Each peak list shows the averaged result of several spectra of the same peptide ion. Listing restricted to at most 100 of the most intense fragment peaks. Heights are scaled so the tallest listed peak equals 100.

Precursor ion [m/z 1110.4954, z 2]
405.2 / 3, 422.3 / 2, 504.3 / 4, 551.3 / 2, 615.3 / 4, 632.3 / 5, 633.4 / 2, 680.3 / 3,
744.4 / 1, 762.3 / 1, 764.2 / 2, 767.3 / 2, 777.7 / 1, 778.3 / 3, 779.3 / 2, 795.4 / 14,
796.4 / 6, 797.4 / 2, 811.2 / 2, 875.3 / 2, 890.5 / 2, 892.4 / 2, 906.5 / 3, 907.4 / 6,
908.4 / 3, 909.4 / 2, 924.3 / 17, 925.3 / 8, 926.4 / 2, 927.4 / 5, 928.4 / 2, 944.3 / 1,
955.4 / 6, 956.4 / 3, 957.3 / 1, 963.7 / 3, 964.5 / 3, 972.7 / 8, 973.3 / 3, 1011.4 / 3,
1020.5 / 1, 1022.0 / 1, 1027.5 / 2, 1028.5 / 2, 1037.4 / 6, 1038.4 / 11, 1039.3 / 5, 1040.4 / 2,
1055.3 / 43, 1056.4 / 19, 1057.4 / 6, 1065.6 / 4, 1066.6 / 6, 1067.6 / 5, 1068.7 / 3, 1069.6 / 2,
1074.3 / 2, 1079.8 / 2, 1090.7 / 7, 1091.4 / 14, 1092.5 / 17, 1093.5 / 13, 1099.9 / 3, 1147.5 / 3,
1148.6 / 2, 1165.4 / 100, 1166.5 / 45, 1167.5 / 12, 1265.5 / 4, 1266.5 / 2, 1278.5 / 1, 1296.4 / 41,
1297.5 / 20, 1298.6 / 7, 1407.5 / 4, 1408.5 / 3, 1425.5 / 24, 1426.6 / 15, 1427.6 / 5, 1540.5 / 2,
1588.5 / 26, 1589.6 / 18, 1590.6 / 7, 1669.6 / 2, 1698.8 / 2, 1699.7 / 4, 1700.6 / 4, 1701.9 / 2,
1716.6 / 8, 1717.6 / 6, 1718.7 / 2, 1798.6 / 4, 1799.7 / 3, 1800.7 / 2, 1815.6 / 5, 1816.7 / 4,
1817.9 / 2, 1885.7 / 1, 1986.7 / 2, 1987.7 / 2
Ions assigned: 422.3 [y4+], 551.3 [y5+], 680.3 [y6+], 955.4 [y8+], 1165.4 [y10+], 1296.4 [y11+], 1588.5 [y13+], 1716.6 [y14+], 1815.6 [y15+], 972.7 [y16++], 504.3 [b4+], 632.3 [b5+], 924.3 [b7+], 1055.3 [b8+], 1265.5 [b10+], 1669.6 [b13+], 1885.7 [b15+], 1986.7 [b16+], 1147.5 [y10-H2O+], 1699.7 [y14-NH3+], 615.3 [b5-NH3+], 906.5 [b7-H2O+], 907.4 [b7-NH3+], 1037.4 [b8-H2O+], 1038.4 [b8-NH3+], 1027.5 [a8+], 795.4 [b6+ or y7+], 1425.5 [y12+ or b11+], 633.4 [b5+ iso1], 925.3 [b7+ iso1], 956.4 [y8+ iso1], 1039.3 [b8-NH3+ iso1], 1056.4 [b8+ iso1], 1148.6 [y10-H2O+ iso1], 1166.5 [y10+ iso1], 1266.5 [b10+ iso1], 1297.5 [y11+ iso1], 1589.6 [y13+ iso1], 1700.6 [y14-NH3+ iso1], 1717.6 [y14+ iso1], 1816.7 [y15+ iso1], 1987.7 [b16+ iso1]
Assignment: LYQVQYEMPLC(cam)DEESTSK
Probability correct: 99%
PTMs: carbamidomethylation on C11
Monoisotopic mass: 2218.9762 Da
Matched intensity: 69%
Cleavages seen: 12 of 17
Residues whose order the peaks leave open: L1-Y2, Y6-E7, P9-L10, C11-D12, S17-K18

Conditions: The material is from Rattus norvegicus. MS2 fragmentation method: CID. Fragment m/z values are accurate only to about 0.5.